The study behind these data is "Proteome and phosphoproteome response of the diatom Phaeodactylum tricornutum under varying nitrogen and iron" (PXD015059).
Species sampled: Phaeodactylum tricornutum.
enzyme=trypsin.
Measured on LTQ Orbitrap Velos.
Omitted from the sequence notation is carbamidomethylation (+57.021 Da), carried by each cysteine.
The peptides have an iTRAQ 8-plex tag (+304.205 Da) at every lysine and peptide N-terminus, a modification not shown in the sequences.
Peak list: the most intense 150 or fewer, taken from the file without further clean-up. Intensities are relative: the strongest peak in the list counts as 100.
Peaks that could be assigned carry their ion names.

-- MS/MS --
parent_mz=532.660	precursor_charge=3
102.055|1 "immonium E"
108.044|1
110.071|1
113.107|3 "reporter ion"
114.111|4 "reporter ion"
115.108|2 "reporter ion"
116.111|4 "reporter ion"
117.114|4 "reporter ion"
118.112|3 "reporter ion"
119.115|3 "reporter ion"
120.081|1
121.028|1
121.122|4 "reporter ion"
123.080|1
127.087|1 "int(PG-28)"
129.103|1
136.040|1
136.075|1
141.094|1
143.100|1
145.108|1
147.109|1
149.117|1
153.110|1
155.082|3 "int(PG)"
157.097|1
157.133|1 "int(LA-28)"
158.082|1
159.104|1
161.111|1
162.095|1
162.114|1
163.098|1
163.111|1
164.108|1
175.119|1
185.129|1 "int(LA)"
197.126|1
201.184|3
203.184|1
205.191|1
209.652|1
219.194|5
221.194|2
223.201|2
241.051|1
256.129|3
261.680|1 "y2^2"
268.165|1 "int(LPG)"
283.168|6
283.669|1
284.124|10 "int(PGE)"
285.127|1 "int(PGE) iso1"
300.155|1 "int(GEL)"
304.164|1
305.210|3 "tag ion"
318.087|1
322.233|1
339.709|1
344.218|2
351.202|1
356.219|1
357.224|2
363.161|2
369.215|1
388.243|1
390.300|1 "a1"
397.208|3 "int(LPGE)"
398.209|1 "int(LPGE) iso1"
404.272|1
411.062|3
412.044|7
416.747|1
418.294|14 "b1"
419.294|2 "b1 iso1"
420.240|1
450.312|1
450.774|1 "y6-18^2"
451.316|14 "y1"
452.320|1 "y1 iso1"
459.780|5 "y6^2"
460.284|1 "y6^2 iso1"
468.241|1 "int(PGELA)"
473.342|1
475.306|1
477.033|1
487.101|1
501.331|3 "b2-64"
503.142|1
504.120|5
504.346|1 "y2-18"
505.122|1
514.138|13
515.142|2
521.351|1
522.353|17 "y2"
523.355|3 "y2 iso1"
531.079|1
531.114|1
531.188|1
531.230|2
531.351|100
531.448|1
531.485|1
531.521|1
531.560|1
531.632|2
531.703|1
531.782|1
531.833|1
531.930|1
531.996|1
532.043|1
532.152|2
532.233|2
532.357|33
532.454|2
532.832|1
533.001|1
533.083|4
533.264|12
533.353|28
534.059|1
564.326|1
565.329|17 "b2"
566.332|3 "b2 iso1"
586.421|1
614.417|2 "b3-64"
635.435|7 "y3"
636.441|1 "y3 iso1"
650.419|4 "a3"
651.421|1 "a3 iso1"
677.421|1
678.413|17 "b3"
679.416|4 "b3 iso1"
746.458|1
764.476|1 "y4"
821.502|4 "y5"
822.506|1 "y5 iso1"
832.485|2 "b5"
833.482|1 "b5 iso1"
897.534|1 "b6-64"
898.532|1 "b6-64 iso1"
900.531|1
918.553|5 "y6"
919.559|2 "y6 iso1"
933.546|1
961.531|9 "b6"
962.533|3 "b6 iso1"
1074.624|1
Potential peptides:
- LM[Oxidation]LPGELAK	almost certain, 99%
PTMs: oxidation on M2; Calculated mass: 1594.9578 Da; Explained intensity: 40%; Source protein: Histone H2B (PTTT1_LOCUS53514, A0A8J9X8R4); Residues: 92-100; Species: Phaeodactylum tricornutum; Precursor neutral mass: 1594.958 Da